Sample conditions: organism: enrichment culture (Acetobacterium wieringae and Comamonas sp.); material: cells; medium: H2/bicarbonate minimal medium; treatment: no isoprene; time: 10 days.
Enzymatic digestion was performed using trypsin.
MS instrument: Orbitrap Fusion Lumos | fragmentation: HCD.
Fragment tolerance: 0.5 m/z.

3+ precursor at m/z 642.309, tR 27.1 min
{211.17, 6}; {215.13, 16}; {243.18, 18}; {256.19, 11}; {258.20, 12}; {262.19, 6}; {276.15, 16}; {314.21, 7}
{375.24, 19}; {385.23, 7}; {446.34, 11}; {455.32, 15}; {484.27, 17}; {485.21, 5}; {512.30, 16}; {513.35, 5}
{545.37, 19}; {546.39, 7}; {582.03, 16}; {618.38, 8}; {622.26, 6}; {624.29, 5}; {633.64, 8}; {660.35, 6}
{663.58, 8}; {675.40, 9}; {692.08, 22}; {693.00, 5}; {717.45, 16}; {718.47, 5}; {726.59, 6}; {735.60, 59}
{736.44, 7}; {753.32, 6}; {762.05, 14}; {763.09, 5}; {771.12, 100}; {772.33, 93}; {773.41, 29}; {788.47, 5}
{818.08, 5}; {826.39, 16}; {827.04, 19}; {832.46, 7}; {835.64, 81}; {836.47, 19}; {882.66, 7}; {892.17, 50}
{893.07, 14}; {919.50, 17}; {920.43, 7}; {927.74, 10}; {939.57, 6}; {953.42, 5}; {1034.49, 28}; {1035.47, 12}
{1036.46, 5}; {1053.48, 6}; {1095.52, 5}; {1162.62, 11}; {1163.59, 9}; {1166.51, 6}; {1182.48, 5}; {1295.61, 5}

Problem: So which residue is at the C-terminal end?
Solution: The residue is lysine (K).

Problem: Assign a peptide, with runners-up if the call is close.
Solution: AALEASGYKDSDGDGIVEK
Probability: 99%

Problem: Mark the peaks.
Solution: 256.19 [b(3)]; 258.20 [y(2)-H2O]; 276.15 [y(2)]; 375.24 [y(3)]; 385.23 [b(4)]; 446.34 [b(9)^2]; 545.37 [y(5)]; 546.39 [y(5) M+1]; 582.03 [y(11)^2]; 624.29 [b(13)-H2O^2]; 660.35 [y(6)]; 663.58 [y(12)^2]; 692.08 [y(13)^2]; 717.45 [y(7)]; 718.47 [y(7) M+1]; 735.60 [y(14)^2]; 762.05 [y(15)-H2O^2]; 771.12 [y(15)^2]; 826.39 [y(16)-H2O^2]; 832.46 [y(8)]; 835.64 [y(16)^2]; 892.17 [y(17)^2]; 919.50 [y(9)]; 920.43 [y(9) M+1]; 927.74 [y(18)^2]; 1034.49 [y(10)]; 1035.47 [y(10) M+1]; 1162.62 [y(11)]; 1163.59 [y(11) M+1]

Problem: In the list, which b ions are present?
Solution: b3, b4 and b9.

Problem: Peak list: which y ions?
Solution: y2, y3, y5, y6, y7, y8, y9, y10, y11, y12, y13, y14, y15, y16, y17 and y18.

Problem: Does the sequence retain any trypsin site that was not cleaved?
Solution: 1 found, after K9.